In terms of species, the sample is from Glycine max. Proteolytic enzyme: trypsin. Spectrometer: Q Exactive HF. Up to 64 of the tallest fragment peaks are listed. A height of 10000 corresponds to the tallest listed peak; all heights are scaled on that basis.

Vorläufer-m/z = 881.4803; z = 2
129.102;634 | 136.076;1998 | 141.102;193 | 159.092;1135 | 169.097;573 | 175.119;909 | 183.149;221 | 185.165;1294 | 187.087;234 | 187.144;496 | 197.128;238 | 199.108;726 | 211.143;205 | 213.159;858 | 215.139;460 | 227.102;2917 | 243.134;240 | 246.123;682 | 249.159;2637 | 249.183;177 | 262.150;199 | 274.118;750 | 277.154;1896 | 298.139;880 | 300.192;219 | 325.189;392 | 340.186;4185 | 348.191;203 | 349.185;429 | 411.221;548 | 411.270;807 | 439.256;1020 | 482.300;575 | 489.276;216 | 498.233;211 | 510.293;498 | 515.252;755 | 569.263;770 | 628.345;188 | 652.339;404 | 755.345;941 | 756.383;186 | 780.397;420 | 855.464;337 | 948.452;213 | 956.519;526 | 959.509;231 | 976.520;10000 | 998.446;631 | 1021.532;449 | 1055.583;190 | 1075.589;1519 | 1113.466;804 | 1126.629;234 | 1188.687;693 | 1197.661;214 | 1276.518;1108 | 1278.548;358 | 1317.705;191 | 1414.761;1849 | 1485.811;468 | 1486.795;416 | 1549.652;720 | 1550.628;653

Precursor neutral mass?
It is 1760.946 Da, since (m/z − 1.00728) × 2 gives that value.

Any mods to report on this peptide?
No, nothing to report.

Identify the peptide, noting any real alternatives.
YIAPELVPVQYGGLSR [secure]

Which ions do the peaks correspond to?
136.076 -> imm. Y | 141.102 -> internal AP-CO | 169.097 -> internal AP | 175.119 -> y1 | 185.165 -> internal LV-CO | 197.128 -> internal VP | 199.108 -> internal PE-CO | 213.159 -> internal LV | 215.139 -> internal EL-CO | 227.102 -> internal PE | 243.134 -> internal EL | 249.159 -> a2 | 262.150 -> y2 | 277.154 -> b2 | 298.139 -> internal APE | 325.189 -> internal PVQ | 340.186 -> internal PEL | 348.191 -> b3 | 411.221 -> internal IAPE | 439.256 -> internal PELV | 489.276 -> y5 | 652.339 -> y6 | 780.397 -> y7 | 976.520 -> y9 | 1075.589 -> y10 | 1317.705 -> y12 | 1414.761 -> y13 | 1485.811 -> y14

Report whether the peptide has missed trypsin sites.
Missed cleavages: none.

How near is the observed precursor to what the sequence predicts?
Against the calculated m/z of 881.4803, the error is 0.0 ppm.

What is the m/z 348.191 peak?
That's b3 at m/z 348.191, in other words the first 3 residues (YIA), charge 1+.

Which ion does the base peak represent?
m/z 976.520 represents y9, namely the last 9 residues (PVQYGGLSR), charge 1+.